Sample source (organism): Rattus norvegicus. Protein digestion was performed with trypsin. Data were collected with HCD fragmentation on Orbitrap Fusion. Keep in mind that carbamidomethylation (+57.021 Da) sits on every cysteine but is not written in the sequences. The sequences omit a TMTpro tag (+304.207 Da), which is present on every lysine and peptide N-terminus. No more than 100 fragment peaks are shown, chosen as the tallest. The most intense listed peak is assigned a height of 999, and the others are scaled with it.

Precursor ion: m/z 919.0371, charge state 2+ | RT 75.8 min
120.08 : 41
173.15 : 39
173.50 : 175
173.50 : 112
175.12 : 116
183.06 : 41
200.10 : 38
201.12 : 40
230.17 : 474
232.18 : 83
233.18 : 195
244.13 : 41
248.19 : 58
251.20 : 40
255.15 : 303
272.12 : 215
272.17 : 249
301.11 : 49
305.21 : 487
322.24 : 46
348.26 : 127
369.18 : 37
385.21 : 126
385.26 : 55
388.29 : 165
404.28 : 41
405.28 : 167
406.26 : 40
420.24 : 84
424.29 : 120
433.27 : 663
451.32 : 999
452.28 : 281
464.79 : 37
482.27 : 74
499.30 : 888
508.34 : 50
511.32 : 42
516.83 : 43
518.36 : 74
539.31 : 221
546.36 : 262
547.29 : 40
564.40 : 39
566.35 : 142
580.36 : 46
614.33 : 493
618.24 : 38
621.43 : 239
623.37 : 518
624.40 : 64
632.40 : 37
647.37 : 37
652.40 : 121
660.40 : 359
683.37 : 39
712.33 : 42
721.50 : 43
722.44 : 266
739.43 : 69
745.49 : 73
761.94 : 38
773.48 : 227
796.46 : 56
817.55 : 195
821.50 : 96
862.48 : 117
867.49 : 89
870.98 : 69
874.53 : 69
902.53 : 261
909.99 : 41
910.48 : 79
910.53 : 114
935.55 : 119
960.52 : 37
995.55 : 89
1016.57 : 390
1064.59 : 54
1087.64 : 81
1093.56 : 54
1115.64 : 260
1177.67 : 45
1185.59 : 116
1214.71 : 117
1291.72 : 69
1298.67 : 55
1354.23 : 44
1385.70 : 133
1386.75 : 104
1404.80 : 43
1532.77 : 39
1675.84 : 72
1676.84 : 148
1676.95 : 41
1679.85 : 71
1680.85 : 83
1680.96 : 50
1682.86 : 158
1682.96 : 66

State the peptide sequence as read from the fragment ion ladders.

The precursor appears at m/z 919.0371 with charge 2+; its neutral mass is 1836.060 Da.

Take water plus a proton (19.018) as the start and read the y series from the C-terminus:
y1 451.32: +432.30 = K(+304.21)
y2 566.35: +115.03 = D
y3 623.37: +57.02 = G
y4 722.44: +99.07 = V
y5 821.50: +99.06 = V
y6 935.55: +114.05 = N
y7 1064.59: +129.04 = E
y8 1177.67: +113.08 = L/I
y9 1291.72: +114.05 = N
y10 1404.80: +113.08 = L/I
Final y -> MH+: 432.27 = Q with the terminal +304.21

The b ladder begins at 1.007 (a proton) and is read from the N-terminus:
b1 433.27: +432.26 = Q with the terminal +304.21
b2 546.36: +113.09 = L/I
b3 660.40: +114.04 = N
b4 773.48: +113.08 = L/I
b5 902.53: +129.05 = E
b6 1016.57: +114.04 = N
b7 1115.64: +99.07 = V
b8 1214.71: +99.07 = V
b10 1386.75: +172.04 = a gap that could be D + G
Subtract the last b ion from the whole peptide (MH+, less water): 432.31 = K(+304.21)

It matches QLNLENVVGDK, which is 1836.060 Da by calculation. The ladders do not distinguish L from I.

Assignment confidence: 99%
Ion assignments:
ion	m/z
internal-VGD	272.12
cleaved tag	305.21
a1	405.28
b1	433.27
y1	451.32
a2	518.36
b2	546.36
y2	566.35
y3	623.37
a3	632.40
b3	660.40
y4	722.44
a4	745.49
b4	773.48
y5	821.50
a5	874.53
b5	902.53
precursor-NH3^2	910.53
y6	935.55
b6	1016.57
y7	1064.59
a7	1087.64
b7	1115.64
y8	1177.67
b8	1214.71
y9	1291.72
b10	1386.75
y10	1404.80